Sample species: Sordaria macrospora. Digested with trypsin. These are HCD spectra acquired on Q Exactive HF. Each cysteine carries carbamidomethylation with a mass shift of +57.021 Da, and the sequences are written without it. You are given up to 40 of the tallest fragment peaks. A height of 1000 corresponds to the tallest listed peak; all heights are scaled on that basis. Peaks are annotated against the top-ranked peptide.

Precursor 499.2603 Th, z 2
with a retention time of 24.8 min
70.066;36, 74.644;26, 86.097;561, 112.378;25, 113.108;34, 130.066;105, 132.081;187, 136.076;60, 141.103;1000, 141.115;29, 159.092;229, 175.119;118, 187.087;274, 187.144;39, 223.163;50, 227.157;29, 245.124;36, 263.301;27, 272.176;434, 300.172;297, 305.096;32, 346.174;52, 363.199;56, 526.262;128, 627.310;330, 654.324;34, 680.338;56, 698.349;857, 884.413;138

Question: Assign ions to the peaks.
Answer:
y1 +R: 175.12
y3 +TS: 363.20
y4 +Y: 526.26
y5 +T: 627.31
y6 +A: 698.35
b2 +LW: 300.17
y2-17: 245.12
y3-17: 346.17
y6-18: 680.34
a2: 272.18
L/I immonium: 86.10
Y immonium: 136.08
W immonium: 159.09

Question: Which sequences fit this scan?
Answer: LWATYTSR (confidence 99%)

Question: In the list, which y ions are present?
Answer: y1, y3, y4, y5 and y6.

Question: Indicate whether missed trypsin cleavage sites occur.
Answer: None.

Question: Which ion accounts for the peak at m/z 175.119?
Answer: The peak at m/z 175.119 belongs to y1, i.e. the last residue (R), charge 1+.